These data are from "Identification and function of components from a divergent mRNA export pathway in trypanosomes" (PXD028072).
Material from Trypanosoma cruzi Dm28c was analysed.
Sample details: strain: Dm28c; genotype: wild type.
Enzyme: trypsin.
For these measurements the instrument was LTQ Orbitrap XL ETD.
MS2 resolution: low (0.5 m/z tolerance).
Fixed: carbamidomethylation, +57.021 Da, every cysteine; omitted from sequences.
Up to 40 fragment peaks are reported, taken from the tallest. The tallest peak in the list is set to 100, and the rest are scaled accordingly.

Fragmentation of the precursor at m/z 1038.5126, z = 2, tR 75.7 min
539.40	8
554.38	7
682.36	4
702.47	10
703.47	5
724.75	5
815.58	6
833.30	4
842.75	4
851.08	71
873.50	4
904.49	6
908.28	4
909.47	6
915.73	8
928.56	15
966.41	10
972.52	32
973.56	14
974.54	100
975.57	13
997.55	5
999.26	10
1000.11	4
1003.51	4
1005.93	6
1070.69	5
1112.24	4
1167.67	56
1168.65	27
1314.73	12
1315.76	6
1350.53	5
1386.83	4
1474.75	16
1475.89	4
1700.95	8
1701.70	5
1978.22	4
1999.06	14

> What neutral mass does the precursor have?
It comes to 2075.011 Da, via (m/z − 1.00728) × 2.

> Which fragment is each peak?
539.40  y5
702.47  y6
703.47  y6 isotope
815.58  y7
851.08  y15(2+)
909.47  b7
915.73  y16(2+)
928.56  y8
999.26  y9
1000.11  y9 isotope
1070.69  y10
1167.67  y11
1168.65  y11 isotope
1314.73  y12
1315.76  y12 isotope
1474.75  y13
1475.89  y13 isotope
1700.95  y15

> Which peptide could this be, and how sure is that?
FVEPECFPAALLYFTGSK [secure, 99%]

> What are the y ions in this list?
y5, y6, y7, y8, y9, y10, y11, y12, y13, y15 and y16.

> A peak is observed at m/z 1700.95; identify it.
m/z 1700.95 is assigned as y15, that is, the last 15 residues (PECFPAALLYFTGSK), charge 1+.